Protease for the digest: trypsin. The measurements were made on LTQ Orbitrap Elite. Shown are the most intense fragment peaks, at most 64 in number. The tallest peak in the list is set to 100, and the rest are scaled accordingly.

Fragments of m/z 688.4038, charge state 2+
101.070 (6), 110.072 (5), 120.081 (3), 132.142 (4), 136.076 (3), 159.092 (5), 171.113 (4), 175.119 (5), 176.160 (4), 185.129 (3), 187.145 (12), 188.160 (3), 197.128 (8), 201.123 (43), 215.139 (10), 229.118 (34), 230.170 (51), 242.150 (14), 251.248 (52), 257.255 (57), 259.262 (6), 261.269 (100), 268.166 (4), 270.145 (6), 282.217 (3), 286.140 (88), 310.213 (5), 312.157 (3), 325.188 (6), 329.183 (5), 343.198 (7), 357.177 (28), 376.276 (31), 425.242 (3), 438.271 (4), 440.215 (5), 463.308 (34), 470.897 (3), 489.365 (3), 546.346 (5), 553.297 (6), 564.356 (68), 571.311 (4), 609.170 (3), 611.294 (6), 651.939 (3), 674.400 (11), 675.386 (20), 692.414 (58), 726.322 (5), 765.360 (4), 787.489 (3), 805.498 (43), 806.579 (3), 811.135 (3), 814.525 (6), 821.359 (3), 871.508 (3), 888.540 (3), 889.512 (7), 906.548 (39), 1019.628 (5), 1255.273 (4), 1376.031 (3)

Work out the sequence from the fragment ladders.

With a charge of 2+, the precursor at m/z 688.4038 amounts to 1374.793 Da as a neutral molecule.

y ions, from the C-terminus, starting at water plus a proton (19.018):
y1 376.276: +357.258 = K(+229.16)
y2 463.308: +87.032 = S
y3 564.356: +101.048 = T
y4 692.414: +128.058 = Q
y5 805.498: +113.084 = L/I
y6 906.548: +101.050 = T
y7 1019.628: +113.080 = L/I
Gap between the last y ion and the whole peptide (MH+): 356.17 = a stretch that the mass alone does not identify

b-ion ladder, read starting at the N-terminus, from a single proton (1.007):
b2 229.118: +228.111 = a mass that would fit D + L/I, or E + V, or M + P
b3 286.140: +57.022 = G
b4 357.177: +71.037 = A
b6 571.311: +214.134 = a mass that would fit L/I + T

The steps fix {228.111}GALTLQTSK[TMT6plex], where a mass stands for residues that they leave open. Mass does not tell L from I, so L stands for either.

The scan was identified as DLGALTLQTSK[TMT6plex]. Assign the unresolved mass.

228.111 = DL (calculated 228.111)
Peptide mass: 1374.792 Da (calculated).

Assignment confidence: secure, 99%
Peak identities:
y1: 376.28
y2: 463.31
y3: 564.36
y4: 692.41
y5: 805.50
y6: 906.55
y7: 1019.63
b2: 229.12
b3: 286.14
b4: 357.18
b6: 571.31
y3-H2O: 546.35
y4-H2O: 674.40
y4-NH3: 675.39
y5-H2O: 787.49
y6-H2O: 888.54
y6-NH3: 889.51
b6-H2O: 553.30
a2: 201.12
a4: 329.18
int. LG: 171.11
int. AL: 185.13
int. LT-CO: 187.15
int. LT-H2O: 197.13
int. LT: 215.14
int. LQ: 242.15
int. TLQ-H2O: 325.19
int. TLQ: 343.20
imm Q: 101.07
whole tag: 230.17